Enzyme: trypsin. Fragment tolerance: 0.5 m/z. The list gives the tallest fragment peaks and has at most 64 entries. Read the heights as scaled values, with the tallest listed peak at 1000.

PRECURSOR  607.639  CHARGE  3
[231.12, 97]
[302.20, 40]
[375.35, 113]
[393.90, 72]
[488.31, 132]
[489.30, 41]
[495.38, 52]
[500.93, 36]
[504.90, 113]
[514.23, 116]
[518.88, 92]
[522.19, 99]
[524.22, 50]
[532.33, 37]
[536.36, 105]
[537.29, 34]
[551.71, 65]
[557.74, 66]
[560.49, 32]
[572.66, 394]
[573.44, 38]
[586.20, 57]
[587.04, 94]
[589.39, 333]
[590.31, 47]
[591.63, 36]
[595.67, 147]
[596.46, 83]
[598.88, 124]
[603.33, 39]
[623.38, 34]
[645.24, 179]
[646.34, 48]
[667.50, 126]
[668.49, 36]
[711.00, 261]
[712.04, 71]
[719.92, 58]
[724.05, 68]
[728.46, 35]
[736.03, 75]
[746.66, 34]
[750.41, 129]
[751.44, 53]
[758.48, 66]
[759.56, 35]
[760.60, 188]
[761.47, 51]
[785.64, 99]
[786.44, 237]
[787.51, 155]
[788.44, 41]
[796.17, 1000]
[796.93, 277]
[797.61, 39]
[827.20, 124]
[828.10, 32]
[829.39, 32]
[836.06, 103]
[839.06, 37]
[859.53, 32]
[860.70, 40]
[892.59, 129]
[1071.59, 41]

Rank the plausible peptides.
TEAVDELKNAFDLAER (very strong)

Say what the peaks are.
* 375.35 = y3
* 488.31 = y4
* 603.33 = y5
* 750.41 = y6
* 532.33 = y9^2
* 711.00 = y12^2
* 760.60 = y13^2
* 796.17 = y14^2
* 860.70 = y15^2
* 231.12 = b2
* 302.20 = b3
* 645.24 = b6
* 758.48 = b7
* 500.93 = b9^2
* 1071.59 = b10
* 536.36 = b10^2
* 667.50 = b12^2
* 724.05 = b13^2
* 489.30 = y4 13C
* 646.34 = b6 13C

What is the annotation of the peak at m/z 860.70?
Peak m/z 860.70 -> y15^2: the last 15 residues (EAVDELKNAFDLAER), charge 2+.

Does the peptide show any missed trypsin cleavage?
n = 1; after K8.